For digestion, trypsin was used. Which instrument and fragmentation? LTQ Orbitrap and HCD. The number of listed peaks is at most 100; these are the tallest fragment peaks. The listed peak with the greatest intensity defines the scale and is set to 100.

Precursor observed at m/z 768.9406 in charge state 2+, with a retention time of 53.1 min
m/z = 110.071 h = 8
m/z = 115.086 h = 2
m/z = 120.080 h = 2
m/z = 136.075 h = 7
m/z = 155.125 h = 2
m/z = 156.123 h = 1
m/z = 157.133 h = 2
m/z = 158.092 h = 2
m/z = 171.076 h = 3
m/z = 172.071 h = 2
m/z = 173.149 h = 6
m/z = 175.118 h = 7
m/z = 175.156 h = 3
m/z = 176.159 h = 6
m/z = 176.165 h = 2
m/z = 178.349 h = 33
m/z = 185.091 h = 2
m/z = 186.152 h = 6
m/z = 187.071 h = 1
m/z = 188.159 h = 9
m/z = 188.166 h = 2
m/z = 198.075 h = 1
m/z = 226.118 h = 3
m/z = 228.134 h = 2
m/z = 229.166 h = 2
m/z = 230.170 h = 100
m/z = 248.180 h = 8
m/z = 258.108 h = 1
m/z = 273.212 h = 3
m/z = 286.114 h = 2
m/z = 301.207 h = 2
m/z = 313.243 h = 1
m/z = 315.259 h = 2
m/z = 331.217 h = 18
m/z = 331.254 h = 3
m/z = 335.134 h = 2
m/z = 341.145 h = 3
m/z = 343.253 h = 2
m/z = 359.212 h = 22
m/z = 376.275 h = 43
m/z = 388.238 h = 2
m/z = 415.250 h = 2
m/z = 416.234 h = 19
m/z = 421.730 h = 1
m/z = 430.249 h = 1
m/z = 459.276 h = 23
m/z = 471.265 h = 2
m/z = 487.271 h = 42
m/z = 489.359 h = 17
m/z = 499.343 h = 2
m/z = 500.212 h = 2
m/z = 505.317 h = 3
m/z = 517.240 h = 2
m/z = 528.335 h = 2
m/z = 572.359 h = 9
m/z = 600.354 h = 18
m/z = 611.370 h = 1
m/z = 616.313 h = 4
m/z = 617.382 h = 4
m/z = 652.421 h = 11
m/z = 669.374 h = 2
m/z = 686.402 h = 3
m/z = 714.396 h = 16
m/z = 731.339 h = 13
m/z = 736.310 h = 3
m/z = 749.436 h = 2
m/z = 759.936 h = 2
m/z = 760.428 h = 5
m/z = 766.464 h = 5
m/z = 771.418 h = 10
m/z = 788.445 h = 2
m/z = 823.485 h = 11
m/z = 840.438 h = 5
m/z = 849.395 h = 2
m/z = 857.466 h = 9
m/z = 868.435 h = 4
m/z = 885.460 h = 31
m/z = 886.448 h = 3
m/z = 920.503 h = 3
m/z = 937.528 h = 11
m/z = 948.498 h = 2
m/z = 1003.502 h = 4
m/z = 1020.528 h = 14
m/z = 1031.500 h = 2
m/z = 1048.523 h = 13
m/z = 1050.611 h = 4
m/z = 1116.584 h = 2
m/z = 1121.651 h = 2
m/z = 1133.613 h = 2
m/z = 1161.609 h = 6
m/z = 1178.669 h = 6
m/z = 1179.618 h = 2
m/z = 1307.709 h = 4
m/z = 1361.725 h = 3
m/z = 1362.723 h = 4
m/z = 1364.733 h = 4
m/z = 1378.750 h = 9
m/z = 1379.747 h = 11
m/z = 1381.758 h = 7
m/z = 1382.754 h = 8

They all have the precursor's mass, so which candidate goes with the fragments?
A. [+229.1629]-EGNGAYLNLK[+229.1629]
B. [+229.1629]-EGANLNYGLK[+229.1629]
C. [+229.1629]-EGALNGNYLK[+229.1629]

Choice C ([+229.1629]-EGALNGNYLK[+229.1629]).

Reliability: 99%
Fragment annotation:
ion	m/z
imm(Y)	136.08
int(NG)	172.07
int(LN)	228.13
cleaved tag	230.17
int(NGN)	286.11
a1	331.22
int(GNY)	335.13
b1	359.21
y1	376.28
a2	388.24
b2	416.23
a3	459.28
b3	487.27
y2	489.36
a4	572.36
b4	600.35
y3	652.42
a5	686.40
b5	714.40
y4-17	749.44
precursor-18(2+)	759.94
precursor-17(2+)	760.43
y4	766.46
b6	771.42
y5	823.49
a7	857.47
b7-17	868.44
b7	885.46
y6-17	920.50
y6	937.53
a8	1020.53
b8-17	1031.50
b8	1048.52
y7	1050.61
y8	1121.65
a9	1133.61
b9	1161.61
y9	1178.67